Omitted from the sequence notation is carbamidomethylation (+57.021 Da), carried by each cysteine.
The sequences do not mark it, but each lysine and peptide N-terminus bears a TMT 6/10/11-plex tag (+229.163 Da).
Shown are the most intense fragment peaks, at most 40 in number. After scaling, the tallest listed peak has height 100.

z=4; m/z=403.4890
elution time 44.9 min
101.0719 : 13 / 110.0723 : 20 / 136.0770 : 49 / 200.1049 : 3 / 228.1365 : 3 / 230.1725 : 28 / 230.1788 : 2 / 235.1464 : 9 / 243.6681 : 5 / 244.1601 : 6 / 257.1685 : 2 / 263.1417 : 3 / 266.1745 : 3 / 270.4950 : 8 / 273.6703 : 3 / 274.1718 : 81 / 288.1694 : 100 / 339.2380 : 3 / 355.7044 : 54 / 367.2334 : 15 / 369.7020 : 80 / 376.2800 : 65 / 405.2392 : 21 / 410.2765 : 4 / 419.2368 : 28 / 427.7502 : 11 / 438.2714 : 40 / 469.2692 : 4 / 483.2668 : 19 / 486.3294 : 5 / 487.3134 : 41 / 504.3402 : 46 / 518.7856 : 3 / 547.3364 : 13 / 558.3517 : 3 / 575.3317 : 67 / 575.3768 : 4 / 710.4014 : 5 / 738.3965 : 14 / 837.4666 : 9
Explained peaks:
- 376.2800: y1
- 504.3402: y2
- 575.3768: y3
- 367.2334: b1
- 438.2714: b2
- 575.3317: b3
- 288.1694: b3^2
- 738.3965: b4
- 369.7020: b4^2
- 837.4666: b5
- 419.2368: b5^2
- 483.2668: b6^2
- 518.7856: b7^2
- 486.3294: y2-H2O
- 487.3134: y2-NH3
- 244.1601: y2-NH3^2
- 558.3517: y3-NH3
- 339.2380: a1
- 410.2765: a2
- 547.3364: a3
- 710.4014: a4
- 200.1049: int. QA
- 228.1365: int. VQ
- 235.1464: int. YV-CO
- 263.1417: int. YV
- 101.0719: immonium Q
- 110.0723: immonium H
- 136.0770: immonium Y
- 230.1725: intact tag
Peptide: HAHYVQAAQK
Match probability: 0.99
PTMs: only the fixed ones | Monoisotopic mass: 1609.9095 Da | Intensity explained: 78% | Backbone bonds with an ion: 9 of 9 | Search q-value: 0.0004 | Taxon: Desulfitobacterium hafniense | Order taken from the database: none

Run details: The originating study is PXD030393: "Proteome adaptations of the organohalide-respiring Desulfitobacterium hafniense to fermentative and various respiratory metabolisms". The sample was sourced from Desulfitobacterium hafniense DCB-2. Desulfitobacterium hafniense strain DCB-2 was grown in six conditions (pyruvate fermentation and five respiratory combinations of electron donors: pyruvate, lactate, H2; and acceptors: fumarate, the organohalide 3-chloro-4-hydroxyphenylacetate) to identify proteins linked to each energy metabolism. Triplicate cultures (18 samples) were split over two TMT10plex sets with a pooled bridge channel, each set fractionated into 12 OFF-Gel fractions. The sample: strain: DCB-2; material: cells; extract: OFF-Gel peptide fraction; fraction: 12. Digestion protease: trypsin. Tandem mass spectra were obtained on Orbitrap Fusion Lumos by means of HCD fragmentation.